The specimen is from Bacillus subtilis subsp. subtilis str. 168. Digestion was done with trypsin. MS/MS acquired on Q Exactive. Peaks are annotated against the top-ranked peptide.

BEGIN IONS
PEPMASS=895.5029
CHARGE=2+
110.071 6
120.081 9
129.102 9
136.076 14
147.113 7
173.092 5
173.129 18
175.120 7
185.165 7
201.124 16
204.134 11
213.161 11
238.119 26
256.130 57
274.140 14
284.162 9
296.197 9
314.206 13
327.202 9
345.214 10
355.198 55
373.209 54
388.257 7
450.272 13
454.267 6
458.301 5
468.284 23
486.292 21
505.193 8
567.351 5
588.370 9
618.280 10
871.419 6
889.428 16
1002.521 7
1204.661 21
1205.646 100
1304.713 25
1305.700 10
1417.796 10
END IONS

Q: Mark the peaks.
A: 147.113 y1 +K, 204.134 y2 +G, 388.257 y4 +AI, 588.370 y6 +SL, 1205.646 y11, 1304.713 y12 +V, 1417.796 y13 +I, 173.092 b2 +AT, 274.140 b3 +T, 373.209 b4 +V, 486.292 b5 +I, 129.102 y1-H2O, 256.130 b3-H2O, 355.198 b4-H2O, 468.284 b5-H2O, 567.351 b6-H2O, 345.214 a4, 458.301 a5, 173.129 int(TV-CO), 185.165 int(VI-CO), 201.124 int(TV), 213.161 int(VI), 296.197 int(TVI-H2O), 314.206 int(TVI), 505.193 int(PDYQ[Deamidated]), 618.280 int(PDYQ[Deamidated]L), 136.076 imm. Y

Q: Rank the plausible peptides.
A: ATTVIVPDYQ[Deamidated]LSLAIGK
Confidence: strong, 90%

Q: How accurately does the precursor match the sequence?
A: Compared with the calculated m/z (895.5009), the error amounts to +2.2 ppm.

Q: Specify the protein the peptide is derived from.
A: Transcription termination/antitermination protein NusA (nusA, P32727), residues 303 to 319.

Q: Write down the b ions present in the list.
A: b2, b3, b4 and b5.